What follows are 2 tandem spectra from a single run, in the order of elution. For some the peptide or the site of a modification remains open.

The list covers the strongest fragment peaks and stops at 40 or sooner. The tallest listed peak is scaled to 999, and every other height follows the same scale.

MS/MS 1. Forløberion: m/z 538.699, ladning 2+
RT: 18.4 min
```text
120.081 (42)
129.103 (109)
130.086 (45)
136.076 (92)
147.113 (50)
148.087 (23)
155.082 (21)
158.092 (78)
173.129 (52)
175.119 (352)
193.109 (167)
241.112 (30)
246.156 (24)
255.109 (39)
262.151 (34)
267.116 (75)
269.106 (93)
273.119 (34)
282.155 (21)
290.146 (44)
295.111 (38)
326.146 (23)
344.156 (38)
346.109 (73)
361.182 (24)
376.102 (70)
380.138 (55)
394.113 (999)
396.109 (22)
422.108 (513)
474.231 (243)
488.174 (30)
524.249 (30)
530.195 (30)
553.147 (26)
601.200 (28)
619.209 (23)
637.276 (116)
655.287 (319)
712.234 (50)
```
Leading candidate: not identified

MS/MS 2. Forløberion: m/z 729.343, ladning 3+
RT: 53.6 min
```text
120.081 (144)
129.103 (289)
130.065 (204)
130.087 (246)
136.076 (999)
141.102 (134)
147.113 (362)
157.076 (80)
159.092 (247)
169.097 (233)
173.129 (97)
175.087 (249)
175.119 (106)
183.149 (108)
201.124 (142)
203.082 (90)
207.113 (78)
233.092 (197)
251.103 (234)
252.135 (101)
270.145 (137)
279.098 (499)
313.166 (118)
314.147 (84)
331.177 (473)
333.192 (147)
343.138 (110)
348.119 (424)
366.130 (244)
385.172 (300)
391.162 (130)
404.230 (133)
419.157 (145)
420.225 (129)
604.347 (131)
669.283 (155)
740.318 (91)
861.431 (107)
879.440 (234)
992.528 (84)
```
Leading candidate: no peptide assigned

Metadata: Origin (species): Homo sapiens. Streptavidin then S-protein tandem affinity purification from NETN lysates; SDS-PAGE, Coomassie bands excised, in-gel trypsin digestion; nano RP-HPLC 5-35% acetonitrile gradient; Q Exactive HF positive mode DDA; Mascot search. The sample: strain: HEK293T; material: cells; genotype: overexpression of SFB-tagged ASF1A; treatment: bait: SFB-ASF1A; extract: tandem affinity purification. Protein cleavage by trypsin. Recorded with HCD fragmentation (instrument: Q Exactive HF).